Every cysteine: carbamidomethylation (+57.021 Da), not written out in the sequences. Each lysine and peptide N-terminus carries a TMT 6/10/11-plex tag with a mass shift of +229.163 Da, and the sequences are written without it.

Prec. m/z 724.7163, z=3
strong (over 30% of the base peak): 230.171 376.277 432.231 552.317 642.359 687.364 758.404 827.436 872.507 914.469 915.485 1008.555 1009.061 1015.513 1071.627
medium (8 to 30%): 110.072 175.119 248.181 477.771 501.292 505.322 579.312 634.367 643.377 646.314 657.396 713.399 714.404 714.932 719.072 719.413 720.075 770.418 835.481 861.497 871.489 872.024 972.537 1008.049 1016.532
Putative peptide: EAAWAITNATSGGAPEQIR
Certainty: 99%
Elemental formula: C91[13C]4H151N26[15N]O31
Calculated mass: 2171.1174 Da
Precursor error: +4.5 ppm
Intensity explained: 41%
Bonds covered: 12 of 18
Protein's organism: Rattus norvegicus
Identified fragments:
175.12 y1
230.17 tag ion
501.29 b3
642.36 y5
687.36 b4
713.40 y6
758.40 b5
770.42 y7
827.44 y8
871.49 b6
914.47 y9
972.54 b7
1015.51 y10

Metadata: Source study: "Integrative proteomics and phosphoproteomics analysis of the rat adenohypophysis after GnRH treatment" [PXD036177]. The sample originates from Rattus norvegicus. Sample conditions: material: adenohypophysis; multiplexed conditions: negative control and GnRH (gonadorelin) treated. Digestion of the proteins employed trypsin. Instrument and fragmentation method: Q Exactive HF, HCD.